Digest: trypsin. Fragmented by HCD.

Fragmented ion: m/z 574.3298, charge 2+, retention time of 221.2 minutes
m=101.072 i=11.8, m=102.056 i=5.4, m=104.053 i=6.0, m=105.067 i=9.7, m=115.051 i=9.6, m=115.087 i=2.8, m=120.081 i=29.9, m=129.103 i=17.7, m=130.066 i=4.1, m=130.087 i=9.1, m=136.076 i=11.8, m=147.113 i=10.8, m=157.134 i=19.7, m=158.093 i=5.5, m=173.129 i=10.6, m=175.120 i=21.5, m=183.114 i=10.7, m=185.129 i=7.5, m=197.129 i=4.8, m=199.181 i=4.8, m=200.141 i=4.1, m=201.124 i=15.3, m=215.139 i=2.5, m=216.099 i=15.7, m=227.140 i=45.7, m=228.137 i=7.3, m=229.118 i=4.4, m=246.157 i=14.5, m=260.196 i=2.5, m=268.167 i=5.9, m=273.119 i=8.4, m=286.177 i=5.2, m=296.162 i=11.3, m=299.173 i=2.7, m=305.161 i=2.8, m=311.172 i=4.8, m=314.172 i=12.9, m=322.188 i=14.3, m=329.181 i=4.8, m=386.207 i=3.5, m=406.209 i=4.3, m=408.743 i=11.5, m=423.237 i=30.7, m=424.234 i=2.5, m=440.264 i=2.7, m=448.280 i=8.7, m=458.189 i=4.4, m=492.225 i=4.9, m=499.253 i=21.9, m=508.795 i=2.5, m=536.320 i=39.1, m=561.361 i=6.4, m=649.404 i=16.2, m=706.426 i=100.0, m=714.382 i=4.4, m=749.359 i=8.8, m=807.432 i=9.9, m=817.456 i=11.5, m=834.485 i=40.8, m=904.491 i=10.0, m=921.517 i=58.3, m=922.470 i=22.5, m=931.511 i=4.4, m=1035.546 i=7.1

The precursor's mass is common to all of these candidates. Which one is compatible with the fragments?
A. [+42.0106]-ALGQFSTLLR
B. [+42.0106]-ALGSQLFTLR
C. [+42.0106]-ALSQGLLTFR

C = [+42.0106]-ALSQGLLTFR. How many b and y ions does each candidate match? 3 for A, 6 for B and 11 for C.

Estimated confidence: very high, 99%
Peaks accounted for:
175.120  y1
322.188  y2
423.237  y3
536.320  y4
649.404  y5
706.426  y6
834.485  y7
921.517  y8
227.140  b2
314.172  b3
499.253  b5
158.093  y1-17
305.161  y2-17
406.209  y3-17
817.456  y7-17
408.743  y7-18^2
904.491  y8-17
508.795  y9-18^2
296.162  b3-18
286.177  a3
173.129  LS-28 internal
183.114  LS-18 internal
197.129  LT-18 internal
201.124  LS internal
215.139  LT internal
216.099  SQ internal
273.119  SQG internal
299.173  QGL internal
311.172  LSQ-18 internal
329.181  LSQ internal
386.207  LSQG internal
101.072  imm Q
120.081  imm F